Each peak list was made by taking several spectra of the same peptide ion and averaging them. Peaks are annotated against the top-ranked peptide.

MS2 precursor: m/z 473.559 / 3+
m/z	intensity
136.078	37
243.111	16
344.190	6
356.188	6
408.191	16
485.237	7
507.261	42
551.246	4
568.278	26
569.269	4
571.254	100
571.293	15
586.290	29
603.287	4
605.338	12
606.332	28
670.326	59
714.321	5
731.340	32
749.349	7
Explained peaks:
y_3+ +NM[Oxidation]K	408.191
y_4+ +Y	571.254
y_5+ +V	670.326
b_2+ +NQ	243.111
b_3+ +L	356.188
b_4+ +E	485.237
b_5+ +T	586.290
b_6+ +Y	749.349
y_3-CH4SO+	344.190
y_4-CH4SO+	507.261
y_5-CH4SO+	606.332
b_5-H2O+	568.278
b_5-NH3+	569.269
b_6-H2O+	731.340
immonium Y	136.078
Best match: NQLETYVYNM[Oxidation]K - 99%
Modified residues: oxidation on M10

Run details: The sample originates from Zea mays. The experiment used CID for fragmentation.